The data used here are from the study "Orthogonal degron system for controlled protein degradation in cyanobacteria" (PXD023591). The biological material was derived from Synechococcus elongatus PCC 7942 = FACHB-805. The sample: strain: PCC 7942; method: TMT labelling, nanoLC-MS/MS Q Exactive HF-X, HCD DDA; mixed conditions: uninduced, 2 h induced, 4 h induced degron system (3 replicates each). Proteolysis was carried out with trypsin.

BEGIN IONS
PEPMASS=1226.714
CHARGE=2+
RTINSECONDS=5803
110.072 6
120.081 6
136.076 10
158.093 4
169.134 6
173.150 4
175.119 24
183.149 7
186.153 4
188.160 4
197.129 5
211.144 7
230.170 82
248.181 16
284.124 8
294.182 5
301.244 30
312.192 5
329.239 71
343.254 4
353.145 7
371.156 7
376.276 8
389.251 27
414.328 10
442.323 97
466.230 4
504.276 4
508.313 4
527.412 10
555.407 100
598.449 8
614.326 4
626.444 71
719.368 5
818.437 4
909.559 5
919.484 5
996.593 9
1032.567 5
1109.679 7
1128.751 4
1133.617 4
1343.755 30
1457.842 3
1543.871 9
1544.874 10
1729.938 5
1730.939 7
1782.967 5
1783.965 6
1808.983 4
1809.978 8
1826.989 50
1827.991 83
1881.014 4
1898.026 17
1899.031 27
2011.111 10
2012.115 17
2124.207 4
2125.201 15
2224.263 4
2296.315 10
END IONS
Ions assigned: 175.119 = y1+ +R; 389.251 = y3+ +LT; 504.276 = y4+ +D; 719.368 = y6+ +SQ; 818.437 = y7+ +V; 919.484 = y8+ +T; 1032.567 = y9+ +L; 1133.617 = y10+ +T; 1343.755 = y12+ +PL; 1543.871 = y14+ +SI; 1729.938 = y16+ +GE; 1826.989 = y17+ +P; 1898.026 = y18+ +A; 2011.111 = y19+ +L; 2124.207 = y20+ +L; 329.239 = b1+ +[TMT6plex]-V; 442.323 = b2+ +L; 555.407 = b3+ +L; 626.444 = b4+ +A; 909.559 = b7+ +PGE; 996.593 = b8+ +S; 1109.679 = b9+ +I; 158.093 = y1-NH3+; 614.326 = y5-H2O+; 1808.983 = y17-H2O+; 1881.014 = y18-NH3+; 301.244 = a1+; 414.328 = a2+; 527.412 = a3+; 598.449 = a4+; 183.149 = internal IP-CO; 211.144 = internal IP; 284.124 = internal PGE; 294.182 = internal PLT-H2O; 312.192 = internal PLT; 371.156 = internal PGES; 230.170 = whole tag; 1544.874 = y14+ M+1; 1730.939 = y16+ M+1; 1809.978 = y17-H2O+ M+1; 1827.991 = y17+ M+1; 1899.031 = y18+ M+1; 2012.115 = y19+ M+1
Likeliest peptide: [TMT6plex]-VLLAPGESIPLTLTVSQDLTR
Confidence: very high, 99%
Modifications: a TMT 6/10/11-plex tag on the N-terminus; Bond coverage: 16 of 20; Protein match: SLH domain-containing protein (sek0027, Q8GMR4); Species: Synechococcus elongatus; Precursor neutral mass: 2451.413 Da